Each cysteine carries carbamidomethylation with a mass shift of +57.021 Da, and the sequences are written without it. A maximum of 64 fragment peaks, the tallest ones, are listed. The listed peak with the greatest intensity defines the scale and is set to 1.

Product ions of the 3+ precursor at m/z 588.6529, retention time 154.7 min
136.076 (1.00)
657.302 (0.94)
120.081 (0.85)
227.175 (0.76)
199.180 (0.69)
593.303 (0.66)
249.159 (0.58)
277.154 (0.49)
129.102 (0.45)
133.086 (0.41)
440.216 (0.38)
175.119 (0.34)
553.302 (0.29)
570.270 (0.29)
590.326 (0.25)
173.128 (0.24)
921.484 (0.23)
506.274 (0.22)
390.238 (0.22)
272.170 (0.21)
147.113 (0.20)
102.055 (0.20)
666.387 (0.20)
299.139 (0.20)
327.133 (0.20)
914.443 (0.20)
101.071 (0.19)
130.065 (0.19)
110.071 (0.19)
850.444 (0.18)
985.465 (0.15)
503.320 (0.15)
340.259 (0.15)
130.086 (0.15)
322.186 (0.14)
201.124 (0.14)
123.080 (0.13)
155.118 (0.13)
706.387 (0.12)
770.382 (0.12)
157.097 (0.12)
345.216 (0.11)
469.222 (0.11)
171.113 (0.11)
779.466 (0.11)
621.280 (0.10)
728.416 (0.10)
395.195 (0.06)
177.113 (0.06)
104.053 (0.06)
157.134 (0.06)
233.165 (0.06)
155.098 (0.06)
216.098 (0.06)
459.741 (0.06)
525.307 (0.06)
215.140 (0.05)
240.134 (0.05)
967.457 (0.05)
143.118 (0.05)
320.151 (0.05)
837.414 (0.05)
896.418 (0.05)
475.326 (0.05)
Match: ILLYYIAGSLSTM(ox)FR
Probability correct: 0.99
Not ruled out: n/a
Molecular formula: C83H130N18O22S | Backbone bonds with an ion: 12 of 14 | Protein's organism: Homo sapiens
Peak assignments: 136.076 = immonium Y, 657.302 = y5, 120.081 = immonium F, 227.175 = b2, 199.180 = a2, 593.303 = y5-64, 249.159 = int. LY-28, 277.154 = int. LY, 440.216 = int. LYY, 175.119 = y1, 553.302 = int. LLYY, 570.270 = y4, 173.128 = int. SL-28, 921.484 = y9-64, 506.274 = y4-64, 390.238 = int. LLY, 666.387 = b5, 299.139 = int. YY-28, 327.133 = int. YY, 914.443 = y8, 850.444 = y8-64, 985.465 = y9, 503.320 = b4, 340.259 = b3, 322.186 = y2, 201.124 = int. SL, 706.387 = y6-64, 770.382 = y6, 469.222 = y3, 779.466 = b6, 104.053 = immonium M, 216.098 = int. AGS, 967.457 = y9-18, 320.151 = y5-18^2, 896.418 = y8-18, 475.326 = a4

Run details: organism=Homo sapiens. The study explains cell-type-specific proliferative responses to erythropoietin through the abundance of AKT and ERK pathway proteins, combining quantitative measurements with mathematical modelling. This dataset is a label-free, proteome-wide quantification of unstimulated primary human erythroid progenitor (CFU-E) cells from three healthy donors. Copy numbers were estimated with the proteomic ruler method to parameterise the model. Conditions of this sample: strain: primary erythroid progenitor (CFU-E) cells; material: whole cell lysate; clinical group: healthy donor; treatment: unstimulated, growth factor deprived; method: label-free LC-MS/MS, Q Exactive. Proteins were subjected to digestion with trypsin. Ions fragmented via HCD.